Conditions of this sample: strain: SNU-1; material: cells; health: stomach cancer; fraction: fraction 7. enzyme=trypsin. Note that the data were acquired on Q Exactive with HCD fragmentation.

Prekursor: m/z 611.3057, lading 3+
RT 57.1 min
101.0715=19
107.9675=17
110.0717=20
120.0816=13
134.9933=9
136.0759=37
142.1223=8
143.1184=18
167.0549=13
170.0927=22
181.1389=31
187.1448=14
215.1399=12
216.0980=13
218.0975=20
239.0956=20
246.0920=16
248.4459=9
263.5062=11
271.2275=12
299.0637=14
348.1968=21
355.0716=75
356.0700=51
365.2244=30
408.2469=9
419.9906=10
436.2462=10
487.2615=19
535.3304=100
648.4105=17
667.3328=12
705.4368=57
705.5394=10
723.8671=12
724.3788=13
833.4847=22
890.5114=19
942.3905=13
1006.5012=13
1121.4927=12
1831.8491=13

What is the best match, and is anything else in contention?
NMMNHSQVGQGIGIPSR(+6.02) - 99%

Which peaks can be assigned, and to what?
535.3304: y5, 705.4368: y7, 181.1389: y1, 365.2244: y3, 833.4847: y8, 348.1968: y3-NH3, 110.0717: immonium H, 218.0975: a2, 101.0715: immonium Q, 890.5114: y9, 648.4105: y6, 246.0920: b2, 216.0980: internal SQ, 942.3905: b8, 408.2469: y8-H2O++